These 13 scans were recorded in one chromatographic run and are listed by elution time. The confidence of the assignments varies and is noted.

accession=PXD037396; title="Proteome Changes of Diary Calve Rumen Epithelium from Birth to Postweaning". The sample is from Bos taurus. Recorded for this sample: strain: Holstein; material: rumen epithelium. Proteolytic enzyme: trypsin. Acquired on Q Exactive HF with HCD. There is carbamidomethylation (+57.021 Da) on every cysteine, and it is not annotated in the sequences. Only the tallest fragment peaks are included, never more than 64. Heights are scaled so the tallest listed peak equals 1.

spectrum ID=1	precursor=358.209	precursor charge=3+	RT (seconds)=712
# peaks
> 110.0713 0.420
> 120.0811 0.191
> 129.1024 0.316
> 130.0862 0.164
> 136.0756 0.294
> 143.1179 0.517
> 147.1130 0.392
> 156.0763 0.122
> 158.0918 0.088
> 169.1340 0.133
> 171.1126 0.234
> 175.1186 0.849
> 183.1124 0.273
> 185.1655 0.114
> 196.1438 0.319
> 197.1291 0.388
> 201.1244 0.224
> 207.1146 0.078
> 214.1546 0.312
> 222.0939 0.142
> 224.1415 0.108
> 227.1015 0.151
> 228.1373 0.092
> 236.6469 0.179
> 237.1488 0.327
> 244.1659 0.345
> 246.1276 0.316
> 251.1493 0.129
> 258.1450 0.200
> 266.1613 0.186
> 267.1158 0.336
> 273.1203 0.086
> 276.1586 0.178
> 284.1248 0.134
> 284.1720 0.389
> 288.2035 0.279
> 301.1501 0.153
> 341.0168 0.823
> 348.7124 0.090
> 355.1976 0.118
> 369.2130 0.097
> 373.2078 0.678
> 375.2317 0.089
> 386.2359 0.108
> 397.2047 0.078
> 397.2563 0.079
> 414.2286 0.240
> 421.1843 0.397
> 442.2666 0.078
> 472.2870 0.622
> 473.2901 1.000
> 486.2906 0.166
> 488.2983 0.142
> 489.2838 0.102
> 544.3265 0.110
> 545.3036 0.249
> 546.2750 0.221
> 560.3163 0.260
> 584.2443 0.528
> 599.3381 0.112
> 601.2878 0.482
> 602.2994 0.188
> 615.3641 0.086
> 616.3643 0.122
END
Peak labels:
m/z 147.1130: y1
m/z 284.1720: y2
m/z 397.2563: y3
m/z 560.3163: y4
m/z 301.1501: b3
m/z 129.1024: y1-H2O
m/z 130.0862: y1-NH3
m/z 266.1613: y2-H2O
m/z 284.1248: b3-NH3
m/z 397.2047: b4-NH3
m/z 110.0713: imm(H)
m/z 136.0756: imm(Y)
Best match: KGDIVYIHK
Est. probability: 99%
Alternatives: none close
Modified residues: none; Share of listed intensity explained: 17%; Backbone bonds with an ion: 5 of 8

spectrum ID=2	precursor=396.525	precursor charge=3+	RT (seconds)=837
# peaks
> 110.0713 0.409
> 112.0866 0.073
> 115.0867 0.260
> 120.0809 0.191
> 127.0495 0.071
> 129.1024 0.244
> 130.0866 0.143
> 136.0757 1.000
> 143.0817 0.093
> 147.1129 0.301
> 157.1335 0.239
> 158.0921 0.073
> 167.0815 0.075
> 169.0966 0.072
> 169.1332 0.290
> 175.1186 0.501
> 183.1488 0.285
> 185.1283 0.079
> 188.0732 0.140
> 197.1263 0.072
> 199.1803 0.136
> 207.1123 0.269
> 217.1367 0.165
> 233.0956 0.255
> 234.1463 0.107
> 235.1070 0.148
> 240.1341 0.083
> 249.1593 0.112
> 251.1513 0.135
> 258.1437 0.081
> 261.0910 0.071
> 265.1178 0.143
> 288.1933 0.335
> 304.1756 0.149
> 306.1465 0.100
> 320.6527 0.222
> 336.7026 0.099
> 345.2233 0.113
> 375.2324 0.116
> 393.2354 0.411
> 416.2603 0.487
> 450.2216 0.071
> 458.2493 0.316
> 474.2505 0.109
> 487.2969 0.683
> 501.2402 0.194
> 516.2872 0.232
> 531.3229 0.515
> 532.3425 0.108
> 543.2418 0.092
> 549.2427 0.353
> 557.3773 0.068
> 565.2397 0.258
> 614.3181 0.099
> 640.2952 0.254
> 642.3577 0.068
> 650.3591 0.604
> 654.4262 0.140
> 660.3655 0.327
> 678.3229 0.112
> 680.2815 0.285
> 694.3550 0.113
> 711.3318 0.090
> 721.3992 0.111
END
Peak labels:
m/z 175.1186: y1
m/z 543.2418: y4
m/z 640.2952: y5
m/z 320.6527: y5++
m/z 711.3318: y6
m/z 185.1283: b2
m/z 158.0921: y1-NH3
m/z 157.1335: a2
m/z 240.1341: APA internal
m/z 110.0713: imm(H)
m/z 112.0866: imm(R-NH3)
m/z 136.0757: imm(Y)
Best match: ALEYAPACHR
Est. probability: 98%
Alternatives: none close
Modified residues: only the fixed ones; Share of listed intensity explained: 23%; Backbone bonds with an ion: 5 of 9
Likely interfering peptide: AAYAAGIR [z=2] - b2 143.0817, b3 306.1465, y3 345.2233, y4 416.2603, y5 487.2969, y6 650.3591, y7 721.3992

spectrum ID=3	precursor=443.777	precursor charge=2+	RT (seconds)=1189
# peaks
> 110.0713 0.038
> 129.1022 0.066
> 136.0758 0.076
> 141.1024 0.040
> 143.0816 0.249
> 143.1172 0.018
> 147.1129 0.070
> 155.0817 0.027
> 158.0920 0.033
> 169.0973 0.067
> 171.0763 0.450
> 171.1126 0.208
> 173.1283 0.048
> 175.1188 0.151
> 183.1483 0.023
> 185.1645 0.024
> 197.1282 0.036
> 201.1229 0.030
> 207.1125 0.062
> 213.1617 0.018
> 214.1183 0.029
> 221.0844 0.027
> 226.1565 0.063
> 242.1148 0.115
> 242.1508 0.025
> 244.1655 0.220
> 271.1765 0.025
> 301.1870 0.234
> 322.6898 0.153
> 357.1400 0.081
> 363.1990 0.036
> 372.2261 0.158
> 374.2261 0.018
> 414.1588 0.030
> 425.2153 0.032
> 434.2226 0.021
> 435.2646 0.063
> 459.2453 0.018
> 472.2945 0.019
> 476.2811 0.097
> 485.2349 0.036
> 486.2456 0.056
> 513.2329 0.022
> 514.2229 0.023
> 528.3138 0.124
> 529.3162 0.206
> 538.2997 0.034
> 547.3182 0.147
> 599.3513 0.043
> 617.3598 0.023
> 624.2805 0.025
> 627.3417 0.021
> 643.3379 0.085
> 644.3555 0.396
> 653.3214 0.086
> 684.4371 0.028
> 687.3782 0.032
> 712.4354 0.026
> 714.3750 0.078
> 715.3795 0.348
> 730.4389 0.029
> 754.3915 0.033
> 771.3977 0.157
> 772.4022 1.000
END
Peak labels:
m/z 175.1188: y1
m/z 617.3598: y5
m/z 730.4389: y6
m/z 599.3513: b5
m/z 712.4354: b6
m/z 158.0920: y1-NH3
m/z 271.1765: y2-NH3
m/z 684.4371: a6
m/z 435.2646: p-NH3++
Best match: RLSELLR
Est. probability: 60%
Alternatives: another sequence or form (40%)

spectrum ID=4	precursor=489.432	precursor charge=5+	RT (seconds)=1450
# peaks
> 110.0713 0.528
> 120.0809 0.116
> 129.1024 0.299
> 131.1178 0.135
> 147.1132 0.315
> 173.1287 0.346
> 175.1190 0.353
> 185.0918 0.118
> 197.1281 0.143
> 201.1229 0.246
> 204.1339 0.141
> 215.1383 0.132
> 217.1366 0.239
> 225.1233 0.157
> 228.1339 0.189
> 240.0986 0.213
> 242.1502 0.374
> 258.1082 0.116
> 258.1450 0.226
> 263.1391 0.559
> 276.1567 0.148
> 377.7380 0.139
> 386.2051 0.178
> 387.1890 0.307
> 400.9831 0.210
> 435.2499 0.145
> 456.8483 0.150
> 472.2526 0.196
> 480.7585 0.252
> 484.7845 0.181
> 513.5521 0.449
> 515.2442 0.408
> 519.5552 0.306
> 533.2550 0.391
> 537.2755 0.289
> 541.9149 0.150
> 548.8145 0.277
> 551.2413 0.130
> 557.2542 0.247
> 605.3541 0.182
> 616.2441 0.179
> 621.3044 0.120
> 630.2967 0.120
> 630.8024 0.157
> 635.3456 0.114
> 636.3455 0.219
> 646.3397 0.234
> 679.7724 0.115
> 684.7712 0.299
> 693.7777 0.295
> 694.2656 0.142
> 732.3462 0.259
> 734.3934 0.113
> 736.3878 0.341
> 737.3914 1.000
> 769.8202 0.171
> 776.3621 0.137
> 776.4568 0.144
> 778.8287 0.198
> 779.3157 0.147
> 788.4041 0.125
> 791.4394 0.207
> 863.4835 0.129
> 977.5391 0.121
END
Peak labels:
m/z 147.1132: y1
m/z 276.1567: y2
m/z 533.2550: y4
m/z 646.3397: y5
m/z 258.1082: b2
m/z 693.7777: b11++
m/z 778.8287: b13++
m/z 519.5552: b13+++
m/z 557.2542: b14+++
m/z 129.1024: y1-H2O
m/z 258.1450: y2-H2O
m/z 386.2051: y3-H2O
m/z 387.1890: y3-NH3
m/z 515.2442: y4-H2O
m/z 240.0986: b2-H2O
m/z 616.2441: b10-H2O++
m/z 684.7712: b11-H2O++
m/z 769.8202: b13-H2O++
m/z 110.0713: imm(H)
Best match: EQHMEHQEAEHLGLQLEQEK
Est. probability: 90%
Alternatives: none close
Modified residues: none; Share of listed intensity explained: 34%; Backbone bonds with an ion: 8 of 19

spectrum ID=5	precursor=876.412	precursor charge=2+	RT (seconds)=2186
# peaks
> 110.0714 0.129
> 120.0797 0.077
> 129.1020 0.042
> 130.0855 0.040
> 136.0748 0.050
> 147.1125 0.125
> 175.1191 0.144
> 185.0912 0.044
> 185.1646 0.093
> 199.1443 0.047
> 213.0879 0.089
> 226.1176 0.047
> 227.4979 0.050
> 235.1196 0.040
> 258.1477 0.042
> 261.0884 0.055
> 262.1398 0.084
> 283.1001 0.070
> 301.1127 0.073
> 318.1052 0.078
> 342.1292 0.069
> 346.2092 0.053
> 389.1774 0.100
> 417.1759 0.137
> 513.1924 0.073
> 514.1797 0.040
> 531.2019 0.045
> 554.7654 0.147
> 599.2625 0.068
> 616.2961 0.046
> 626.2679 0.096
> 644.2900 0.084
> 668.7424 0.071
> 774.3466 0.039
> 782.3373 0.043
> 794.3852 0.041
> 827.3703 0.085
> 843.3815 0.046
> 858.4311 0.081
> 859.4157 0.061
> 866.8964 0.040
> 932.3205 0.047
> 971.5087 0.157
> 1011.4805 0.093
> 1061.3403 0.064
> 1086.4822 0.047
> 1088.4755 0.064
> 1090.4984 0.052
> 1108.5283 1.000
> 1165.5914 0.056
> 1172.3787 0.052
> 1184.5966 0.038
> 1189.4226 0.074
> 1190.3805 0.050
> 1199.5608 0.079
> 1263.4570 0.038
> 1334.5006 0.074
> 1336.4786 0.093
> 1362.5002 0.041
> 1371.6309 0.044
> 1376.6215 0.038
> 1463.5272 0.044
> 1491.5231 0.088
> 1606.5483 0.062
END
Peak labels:
m/z 147.1125: y1
m/z 843.3815: y7
m/z 1011.4805: y9
m/z 1108.5283: y10
m/z 554.7654: y10++
m/z 531.2019: b5
m/z 644.2900: b6
m/z 129.1020: y1-H2O
m/z 130.0855: y1-NH3
m/z 213.0879: b2-H2O
m/z 342.1292: b3-H2O
m/z 513.1924: b5-H2O
m/z 514.1797: b5-NH3
m/z 626.2679: b6-H2O
m/z 283.1001: EGN-H2O internal
m/z 301.1127: EGN internal
m/z 120.0797: imm(F)
Best match: ETEGNIPPAETFMSTK
Est. probability: 90%
Alternatives: none close
Modified residues: none; Share of listed intensity explained: 42%; Backbone bonds with an ion: 5 of 15

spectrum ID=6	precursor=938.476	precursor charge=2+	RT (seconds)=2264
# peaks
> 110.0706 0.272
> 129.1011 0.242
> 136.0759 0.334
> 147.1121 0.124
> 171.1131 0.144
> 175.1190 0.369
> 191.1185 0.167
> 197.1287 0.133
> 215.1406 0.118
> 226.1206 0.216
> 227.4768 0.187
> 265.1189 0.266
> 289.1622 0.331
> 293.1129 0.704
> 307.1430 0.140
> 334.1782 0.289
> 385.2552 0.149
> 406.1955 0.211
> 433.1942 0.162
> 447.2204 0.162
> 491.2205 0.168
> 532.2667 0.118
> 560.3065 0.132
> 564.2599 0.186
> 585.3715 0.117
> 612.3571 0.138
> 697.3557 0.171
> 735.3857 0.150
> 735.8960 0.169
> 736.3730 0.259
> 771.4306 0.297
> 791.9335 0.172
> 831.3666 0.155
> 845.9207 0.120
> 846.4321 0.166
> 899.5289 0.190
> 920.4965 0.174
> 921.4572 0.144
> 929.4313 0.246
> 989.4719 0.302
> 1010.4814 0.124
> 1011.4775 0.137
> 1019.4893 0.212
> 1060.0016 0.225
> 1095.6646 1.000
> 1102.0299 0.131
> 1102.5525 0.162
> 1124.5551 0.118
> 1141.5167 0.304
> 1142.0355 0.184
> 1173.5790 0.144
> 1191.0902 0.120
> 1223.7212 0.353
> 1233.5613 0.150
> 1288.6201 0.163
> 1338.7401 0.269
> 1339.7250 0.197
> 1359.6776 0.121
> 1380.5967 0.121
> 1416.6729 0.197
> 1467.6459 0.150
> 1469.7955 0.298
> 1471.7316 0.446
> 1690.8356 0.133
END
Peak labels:
m/z 147.1121: y1
m/z 1019.4893: y8
m/z 1471.7316: y12
m/z 736.3730: y12++
m/z 171.1131: b2
m/z 334.1782: b3
m/z 1416.6729: b12
m/z 129.1011: y1-H2O
m/z 110.0706: imm(H)
m/z 136.0759: imm(Y)
Best match: AVYAPQNIYCVHVDVK
Est. probability: 90%
Alternatives: none close
Modified residues: only the fixed ones; Share of listed intensity explained: 18%; Backbone bonds with an ion: 6 of 15

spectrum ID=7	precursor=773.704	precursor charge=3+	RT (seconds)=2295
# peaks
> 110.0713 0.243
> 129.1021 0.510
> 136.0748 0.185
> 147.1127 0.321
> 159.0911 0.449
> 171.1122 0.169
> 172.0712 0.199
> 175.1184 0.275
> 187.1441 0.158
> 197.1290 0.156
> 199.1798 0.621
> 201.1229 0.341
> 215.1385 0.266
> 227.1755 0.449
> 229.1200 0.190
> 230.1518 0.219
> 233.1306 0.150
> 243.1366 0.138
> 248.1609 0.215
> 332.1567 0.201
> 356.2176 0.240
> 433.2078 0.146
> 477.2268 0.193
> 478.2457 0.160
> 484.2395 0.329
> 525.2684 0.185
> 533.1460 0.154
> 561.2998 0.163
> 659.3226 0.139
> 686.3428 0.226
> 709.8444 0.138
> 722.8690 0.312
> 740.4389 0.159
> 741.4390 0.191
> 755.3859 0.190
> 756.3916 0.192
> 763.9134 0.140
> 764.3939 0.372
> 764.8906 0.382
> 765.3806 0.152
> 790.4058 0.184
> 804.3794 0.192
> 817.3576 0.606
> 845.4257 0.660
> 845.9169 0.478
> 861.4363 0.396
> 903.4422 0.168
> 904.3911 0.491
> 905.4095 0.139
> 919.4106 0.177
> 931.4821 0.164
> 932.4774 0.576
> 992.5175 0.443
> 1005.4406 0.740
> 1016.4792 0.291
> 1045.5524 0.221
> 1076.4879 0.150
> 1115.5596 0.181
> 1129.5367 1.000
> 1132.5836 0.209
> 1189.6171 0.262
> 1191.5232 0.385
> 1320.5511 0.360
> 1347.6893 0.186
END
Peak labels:
m/z 147.1127: y1
m/z 248.1609: y2
m/z 478.2457: y4
m/z 804.3794: y6
m/z 919.4106: y7
m/z 1129.5367: y9
m/z 845.4257: y14++
m/z 172.0712: b2
m/z 129.1021: y1-H2O
m/z 230.1518: y2-H2O
m/z 136.0748: imm(Y)
Best match: NGTEDLPYATKPIDYYTETK
Est. probability: 90%
Alternatives: none close
Modified residues: none; Share of listed intensity explained: 21%; Backbone bonds with an ion: 8 of 19
Likely interfering peptide: TPGTGSLAAAVETASGR [z=2] - y1 175.1184, b9 756.3916, y8 790.4058, y10 932.4774, y13 1189.6171, y15 1347.6893

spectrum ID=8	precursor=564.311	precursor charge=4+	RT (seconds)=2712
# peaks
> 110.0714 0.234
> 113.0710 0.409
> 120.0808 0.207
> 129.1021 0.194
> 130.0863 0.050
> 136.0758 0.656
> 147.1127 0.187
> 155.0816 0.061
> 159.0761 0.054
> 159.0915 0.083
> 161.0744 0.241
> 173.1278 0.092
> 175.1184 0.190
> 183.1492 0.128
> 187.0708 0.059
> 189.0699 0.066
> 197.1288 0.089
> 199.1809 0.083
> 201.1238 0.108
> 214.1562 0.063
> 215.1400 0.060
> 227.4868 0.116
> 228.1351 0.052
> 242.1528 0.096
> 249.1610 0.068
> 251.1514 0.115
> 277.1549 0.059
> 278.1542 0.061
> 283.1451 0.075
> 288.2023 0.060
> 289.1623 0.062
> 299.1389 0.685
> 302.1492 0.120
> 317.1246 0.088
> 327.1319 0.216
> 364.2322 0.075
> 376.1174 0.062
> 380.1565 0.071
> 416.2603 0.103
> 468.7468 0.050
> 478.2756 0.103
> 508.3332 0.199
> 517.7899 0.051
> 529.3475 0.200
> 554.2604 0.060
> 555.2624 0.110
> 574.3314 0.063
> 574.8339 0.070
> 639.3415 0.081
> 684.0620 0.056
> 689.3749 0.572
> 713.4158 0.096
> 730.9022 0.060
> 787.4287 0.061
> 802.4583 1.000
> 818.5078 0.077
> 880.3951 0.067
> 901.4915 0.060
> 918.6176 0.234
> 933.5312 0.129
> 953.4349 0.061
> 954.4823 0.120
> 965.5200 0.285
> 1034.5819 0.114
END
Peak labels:
m/z 147.1127: y1
m/z 478.2756: y4
m/z 818.5078: y7
m/z 933.5312: y8
m/z 1034.5819: y9
m/z 517.7899: y9++
m/z 574.3314: y10++
m/z 730.9022: y13++
m/z 787.4287: y14++
m/z 189.0699: b2
m/z 317.1246: b3
m/z 129.1021: y1-H2O
m/z 130.0863: y1-NH3
m/z 161.0744: a2
m/z 110.0714: imm(H)
m/z 574.8339: y10++ M+1
Best match: GMQLLHINAQLTDALRPPHK selected as M+1
Est. probability: 70%
Alternatives: GMQLLHIDAQLTDALRPPHK (20%)
Another sequence also explains some of the peaks.

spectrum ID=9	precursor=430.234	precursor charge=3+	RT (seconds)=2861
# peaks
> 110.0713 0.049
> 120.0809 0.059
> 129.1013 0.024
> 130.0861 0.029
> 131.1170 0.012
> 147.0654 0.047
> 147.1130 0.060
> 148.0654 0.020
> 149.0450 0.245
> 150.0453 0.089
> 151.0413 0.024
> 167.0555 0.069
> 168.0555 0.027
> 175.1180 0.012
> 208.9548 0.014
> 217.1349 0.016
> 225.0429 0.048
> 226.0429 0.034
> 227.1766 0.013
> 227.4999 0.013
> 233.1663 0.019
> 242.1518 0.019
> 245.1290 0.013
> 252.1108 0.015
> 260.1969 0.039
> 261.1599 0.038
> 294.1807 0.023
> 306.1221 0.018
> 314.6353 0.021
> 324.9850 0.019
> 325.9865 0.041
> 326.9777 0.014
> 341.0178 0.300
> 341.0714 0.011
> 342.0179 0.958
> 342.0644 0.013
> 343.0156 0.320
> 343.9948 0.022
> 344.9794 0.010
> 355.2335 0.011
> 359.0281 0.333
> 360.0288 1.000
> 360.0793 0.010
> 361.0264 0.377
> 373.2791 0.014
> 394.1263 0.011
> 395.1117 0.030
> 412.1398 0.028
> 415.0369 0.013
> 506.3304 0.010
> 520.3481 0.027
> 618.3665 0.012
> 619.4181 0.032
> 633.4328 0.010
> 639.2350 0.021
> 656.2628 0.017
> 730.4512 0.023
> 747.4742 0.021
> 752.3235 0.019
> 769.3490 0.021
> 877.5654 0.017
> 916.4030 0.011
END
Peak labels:
m/z 147.1130: y1
m/z 260.1969: y2
m/z 373.2791: y3
m/z 520.3481: y4
m/z 633.4328: y5
m/z 877.5654: y7
m/z 412.1398: b3
m/z 656.2628: b5
m/z 769.3490: b6
m/z 916.4030: b7
m/z 129.1013: y1-H2O
m/z 130.0861: y1-NH3
m/z 394.1263: b3-H2O
m/z 395.1117: b3-NH3
m/z 639.2350: b5-NH3
m/z 752.3235: b6-NH3
m/z 110.0713: imm(H)
m/z 120.0809: imm(F)
Best match: CNHPFLFLIK
Est. probability: 90%
Alternatives: none close
Modified residues: only the fixed ones; Share of listed intensity explained: 10%; Backbone bonds with an ion: 6 of 9
Likely interfering peptide: IQLLVFK [z=2] - b2 242.1518, y2 294.1807, b3 355.2335, y4 506.3304, y5 619.4181, y6 747.4742

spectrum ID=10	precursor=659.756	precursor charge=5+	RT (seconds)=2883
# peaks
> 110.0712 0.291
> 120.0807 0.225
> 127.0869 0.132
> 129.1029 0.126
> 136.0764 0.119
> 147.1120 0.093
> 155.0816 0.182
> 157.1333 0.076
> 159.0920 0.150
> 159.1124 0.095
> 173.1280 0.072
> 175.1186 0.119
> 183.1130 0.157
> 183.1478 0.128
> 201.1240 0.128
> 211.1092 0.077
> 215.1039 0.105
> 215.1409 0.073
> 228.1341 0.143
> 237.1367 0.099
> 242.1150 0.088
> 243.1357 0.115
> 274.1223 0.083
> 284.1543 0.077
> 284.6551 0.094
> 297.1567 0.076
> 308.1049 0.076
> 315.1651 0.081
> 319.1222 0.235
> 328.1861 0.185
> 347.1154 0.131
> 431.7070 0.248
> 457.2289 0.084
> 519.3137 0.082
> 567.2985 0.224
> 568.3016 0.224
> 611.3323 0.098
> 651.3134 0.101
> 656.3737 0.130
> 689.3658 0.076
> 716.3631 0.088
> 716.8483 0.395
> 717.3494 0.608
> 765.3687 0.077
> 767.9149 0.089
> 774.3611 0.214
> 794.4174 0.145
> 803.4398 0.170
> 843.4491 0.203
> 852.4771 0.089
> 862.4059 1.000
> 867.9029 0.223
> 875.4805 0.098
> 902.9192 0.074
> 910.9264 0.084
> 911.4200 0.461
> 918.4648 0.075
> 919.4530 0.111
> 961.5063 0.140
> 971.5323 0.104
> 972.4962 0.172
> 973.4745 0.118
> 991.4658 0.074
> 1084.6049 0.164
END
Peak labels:
m/z 147.1120: y1
m/z 519.3137: y5
m/z 656.3737: y6
m/z 803.4398: y7
m/z 689.3658: y13++
m/z 794.4174: y15++
m/z 228.1341: b2
m/z 315.1651: b3
m/z 716.3631: b7
m/z 129.1029: y1-H2O
m/z 211.1092: b2-NH3
m/z 297.1567: b3-H2O
m/z 110.0712: imm(H)
m/z 120.0807: imm(F)
Best match: LNSVQSSERPLFLVHPIEGSTTVFHSLATK
Est. probability: 90%
Alternatives: none close
Modified residues: none; Share of listed intensity explained: 18%; Backbone bonds with an ion: 9 of 29

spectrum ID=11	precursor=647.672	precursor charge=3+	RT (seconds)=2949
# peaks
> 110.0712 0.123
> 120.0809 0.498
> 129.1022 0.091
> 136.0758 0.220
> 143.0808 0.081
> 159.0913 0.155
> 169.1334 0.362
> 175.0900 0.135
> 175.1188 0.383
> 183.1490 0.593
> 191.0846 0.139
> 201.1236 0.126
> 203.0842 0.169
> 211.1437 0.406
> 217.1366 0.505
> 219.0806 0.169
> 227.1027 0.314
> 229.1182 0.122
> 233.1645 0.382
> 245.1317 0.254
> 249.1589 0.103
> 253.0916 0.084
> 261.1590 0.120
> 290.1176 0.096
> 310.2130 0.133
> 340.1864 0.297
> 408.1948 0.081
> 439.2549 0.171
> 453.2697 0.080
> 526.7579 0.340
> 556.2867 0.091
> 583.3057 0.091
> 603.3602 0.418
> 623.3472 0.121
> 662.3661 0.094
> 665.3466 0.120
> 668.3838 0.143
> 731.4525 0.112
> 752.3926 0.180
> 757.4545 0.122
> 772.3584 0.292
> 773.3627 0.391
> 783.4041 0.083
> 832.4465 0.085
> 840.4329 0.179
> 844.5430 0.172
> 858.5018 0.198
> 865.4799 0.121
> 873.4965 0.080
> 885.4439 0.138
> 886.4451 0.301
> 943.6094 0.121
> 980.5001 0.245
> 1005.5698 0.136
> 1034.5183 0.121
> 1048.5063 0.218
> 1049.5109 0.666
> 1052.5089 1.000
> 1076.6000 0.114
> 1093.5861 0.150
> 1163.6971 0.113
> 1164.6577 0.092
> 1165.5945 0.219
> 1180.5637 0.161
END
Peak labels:
m/z 175.1188: y1
m/z 603.3602: y5
m/z 731.4525: y6
m/z 844.5430: y7
m/z 943.6094: y8
m/z 1163.6971: y10
m/z 662.3661: y11++
m/z 261.1590: b2
m/z 233.1645: a2
m/z 120.0809: imm(F)
m/z 136.0758: imm(Y)
Best match: FLDNGACGYVLKPAFLR
Est. probability: 99%
Alternatives: none close
Modified residues: only the fixed ones; Share of listed intensity explained: 19%; Backbone bonds with an ion: 8 of 16
Likely interfering peptide: IMYLSEAYFR [z=2] - b2 245.1317, b3 408.1948, y4 556.2867, y6 772.3584, y7 885.4439, y8 1048.5063

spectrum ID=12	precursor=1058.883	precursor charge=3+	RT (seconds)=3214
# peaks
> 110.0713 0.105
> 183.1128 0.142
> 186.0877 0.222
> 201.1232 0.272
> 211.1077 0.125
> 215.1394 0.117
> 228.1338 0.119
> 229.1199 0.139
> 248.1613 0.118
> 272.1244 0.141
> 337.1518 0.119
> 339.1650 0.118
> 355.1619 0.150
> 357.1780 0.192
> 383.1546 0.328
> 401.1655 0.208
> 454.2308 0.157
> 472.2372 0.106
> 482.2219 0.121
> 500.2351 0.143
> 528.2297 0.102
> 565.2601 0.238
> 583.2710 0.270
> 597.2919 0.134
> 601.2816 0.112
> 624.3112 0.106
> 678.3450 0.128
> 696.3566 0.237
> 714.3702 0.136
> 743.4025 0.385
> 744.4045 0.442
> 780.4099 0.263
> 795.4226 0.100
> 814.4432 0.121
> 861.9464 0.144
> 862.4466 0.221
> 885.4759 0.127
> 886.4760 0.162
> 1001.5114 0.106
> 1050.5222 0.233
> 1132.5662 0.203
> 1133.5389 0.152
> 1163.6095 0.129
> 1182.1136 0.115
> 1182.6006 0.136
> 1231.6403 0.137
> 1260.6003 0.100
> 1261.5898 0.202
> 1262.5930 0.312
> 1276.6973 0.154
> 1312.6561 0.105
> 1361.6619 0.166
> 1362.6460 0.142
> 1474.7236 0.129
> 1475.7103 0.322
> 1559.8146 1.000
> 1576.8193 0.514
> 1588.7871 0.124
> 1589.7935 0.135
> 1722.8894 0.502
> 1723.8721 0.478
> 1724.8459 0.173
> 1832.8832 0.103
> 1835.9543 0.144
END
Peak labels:
m/z 248.1613: y2
m/z 862.4466: y7
m/z 1050.5222: y9
m/z 1163.6095: y10
m/z 1276.6973: y11
m/z 696.3566: y12++
m/z 1559.8146: y14
m/z 780.4099: y14++
m/z 1722.8894: y15
m/z 861.9464: y15++
m/z 1835.9543: y16
m/z 229.1199: b2
m/z 401.1655: b4
m/z 500.2351: b5
m/z 601.2816: b6
m/z 714.3702: b7
m/z 211.1077: b2-H2O
m/z 383.1546: b4-H2O
m/z 482.2219: b5-H2O
m/z 583.2710: b6-H2O
m/z 795.4226: b8-H2O
m/z 201.1232: a2
m/z 472.2372: a5
m/z 186.0877: NA internal
m/z 215.1394: TI internal
m/z 272.1244: VGD internal
Best match: EVGDVTIVVNNAGAIYPADLLSTKDEEITK
Est. probability: 90%
Alternatives: none close
Modified residues: none; Share of listed intensity explained: 45%; Backbone bonds with an ion: 14 of 29

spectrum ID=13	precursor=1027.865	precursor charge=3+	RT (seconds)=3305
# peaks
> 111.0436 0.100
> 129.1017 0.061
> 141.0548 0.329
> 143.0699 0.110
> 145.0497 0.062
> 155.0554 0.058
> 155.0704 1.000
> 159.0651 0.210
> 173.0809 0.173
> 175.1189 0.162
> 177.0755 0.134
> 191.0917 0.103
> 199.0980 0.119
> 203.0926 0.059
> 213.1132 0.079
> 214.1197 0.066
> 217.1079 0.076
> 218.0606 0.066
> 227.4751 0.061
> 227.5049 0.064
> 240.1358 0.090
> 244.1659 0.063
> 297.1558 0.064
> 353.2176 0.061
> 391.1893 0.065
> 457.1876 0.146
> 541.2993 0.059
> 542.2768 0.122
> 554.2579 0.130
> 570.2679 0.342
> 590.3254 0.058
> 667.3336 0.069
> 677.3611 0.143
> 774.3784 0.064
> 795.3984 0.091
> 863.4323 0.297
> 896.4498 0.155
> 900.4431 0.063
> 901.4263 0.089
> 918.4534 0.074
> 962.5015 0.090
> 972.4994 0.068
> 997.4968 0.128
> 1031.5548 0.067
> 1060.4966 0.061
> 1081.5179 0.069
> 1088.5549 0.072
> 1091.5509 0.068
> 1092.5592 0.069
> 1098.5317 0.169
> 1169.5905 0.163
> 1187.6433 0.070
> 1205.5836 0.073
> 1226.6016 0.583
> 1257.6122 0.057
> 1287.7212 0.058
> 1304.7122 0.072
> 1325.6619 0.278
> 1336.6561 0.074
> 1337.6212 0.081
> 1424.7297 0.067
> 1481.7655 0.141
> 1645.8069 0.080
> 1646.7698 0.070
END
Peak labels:
m/z 175.1189: y1
m/z 391.1893: y3
m/z 554.2579: y4
m/z 795.3984: y6
m/z 896.4498: y7
m/z 997.4968: y8
m/z 1098.5317: y9
m/z 1169.5905: y10
m/z 1226.6016: y11
m/z 1325.6619: y12
m/z 1424.7297: y13
m/z 1481.7655: y14
m/z 218.0606: b2
m/z 457.1876: b5
m/z 570.2679: b6
m/z 667.3336: b7
m/z 1257.6122: b12
m/z 1081.5179: y9-NH3
m/z 542.2768: a6
m/z 240.1358: PAA internal
m/z 353.2176: PAAL internal
Best match: GCPAALPLSNLYETLGVVGATTTQLYTDR
Est. probability: 90%
Alternatives: none close
Modified residues: only the fixed ones; Share of listed intensity explained: 39%; Backbone bonds with an ion: 17 of 28